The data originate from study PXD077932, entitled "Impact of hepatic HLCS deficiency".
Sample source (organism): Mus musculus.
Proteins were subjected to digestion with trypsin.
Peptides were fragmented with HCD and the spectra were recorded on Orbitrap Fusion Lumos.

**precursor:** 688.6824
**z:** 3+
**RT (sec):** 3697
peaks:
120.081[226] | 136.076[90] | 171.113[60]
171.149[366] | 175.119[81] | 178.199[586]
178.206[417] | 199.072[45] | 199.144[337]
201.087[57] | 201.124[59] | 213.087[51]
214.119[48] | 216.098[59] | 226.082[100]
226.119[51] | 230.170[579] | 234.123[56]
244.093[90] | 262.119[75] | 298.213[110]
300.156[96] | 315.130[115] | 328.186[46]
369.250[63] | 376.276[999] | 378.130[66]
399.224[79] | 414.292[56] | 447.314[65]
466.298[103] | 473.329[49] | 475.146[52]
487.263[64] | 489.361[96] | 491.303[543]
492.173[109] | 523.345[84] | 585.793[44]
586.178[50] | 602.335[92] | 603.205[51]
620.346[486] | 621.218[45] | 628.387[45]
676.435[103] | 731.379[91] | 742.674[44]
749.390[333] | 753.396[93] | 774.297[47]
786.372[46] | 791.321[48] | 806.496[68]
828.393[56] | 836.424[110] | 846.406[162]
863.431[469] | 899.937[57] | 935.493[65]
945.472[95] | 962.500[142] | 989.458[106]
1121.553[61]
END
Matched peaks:
imm(F): 120.081
int(VA): 171.113
a2: 171.149
b2: 199.144
int(AE): 201.087
int(VN): 214.119
int(EN-CO): 216.098
int(EN-H2O): 226.082
whole tag: 230.170
int(NF-CO): 234.123
int(EN): 244.093
int(NF): 262.119
b3: 298.213
int(VAE): 300.156
int(AEN): 315.130
int(DIV): 328.186
b4: 369.250
y1: 376.276
int(FDD): 378.130
int(VVAE): 399.224
y2: 491.303
int(NFDD): 492.173
y3-H2O: 602.335
y3: 620.346
y4-H2O: 731.379
y4: 749.390
y5-NH3: 846.406
y5: 863.431
y6-NH3: 945.472
y6: 962.500
b9: 989.458
Top hit: VVVAENFDDIVNEEDK(+229.16)
Match confidence: 99%
Other possibilities: none found
Monoisotopic mass: 2063.0262 Da
Precursor mass error: -0.4 ppm
Protein: Protein disulfide-isomerase A3 (Pdia3, P27773)
Protein positions: 380-395
Measured neutral mass: 2063.025 Da